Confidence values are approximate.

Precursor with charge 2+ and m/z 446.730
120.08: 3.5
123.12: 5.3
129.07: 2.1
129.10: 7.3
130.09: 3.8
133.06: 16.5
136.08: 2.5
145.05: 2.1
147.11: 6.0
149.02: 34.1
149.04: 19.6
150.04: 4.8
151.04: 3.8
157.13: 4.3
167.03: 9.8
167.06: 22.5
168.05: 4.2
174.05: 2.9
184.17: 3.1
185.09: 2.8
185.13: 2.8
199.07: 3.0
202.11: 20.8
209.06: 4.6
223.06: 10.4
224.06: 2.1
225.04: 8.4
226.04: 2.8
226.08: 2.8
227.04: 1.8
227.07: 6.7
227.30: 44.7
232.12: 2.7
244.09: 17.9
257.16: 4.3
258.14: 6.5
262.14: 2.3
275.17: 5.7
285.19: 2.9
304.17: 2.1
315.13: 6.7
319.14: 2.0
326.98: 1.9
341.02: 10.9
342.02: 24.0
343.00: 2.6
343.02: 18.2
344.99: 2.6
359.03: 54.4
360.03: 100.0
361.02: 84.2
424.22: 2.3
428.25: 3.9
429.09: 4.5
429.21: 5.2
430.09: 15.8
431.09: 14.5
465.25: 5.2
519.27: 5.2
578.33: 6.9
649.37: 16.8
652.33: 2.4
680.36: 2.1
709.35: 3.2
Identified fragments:
* 147.11 = y1+
* 275.17 = y2+
* 465.25 = y3+
* 578.33 = y4+
* 649.37 = y5+
* 244.09 = b2+
* 315.13 = b3+
* 129.10 = y1-H2O+
* 130.09 = y1-NH3+
* 257.16 = y2-H2O+
* 258.14 = y2-NH3+
* 226.08 = b2-H2O+
* 227.07 = b2-NH3+
Peptide: DQALW[Trp->Kynurenin]QK
Reliability: tentative
Runners-up: none
Observed mass: 891.445 Da

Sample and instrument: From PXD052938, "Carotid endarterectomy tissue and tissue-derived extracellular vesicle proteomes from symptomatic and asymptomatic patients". Taxonomy: Homo sapiens. Enzyme: trypsin. Instrument: Orbitrap Exploris 480 (fragmentation by HCD).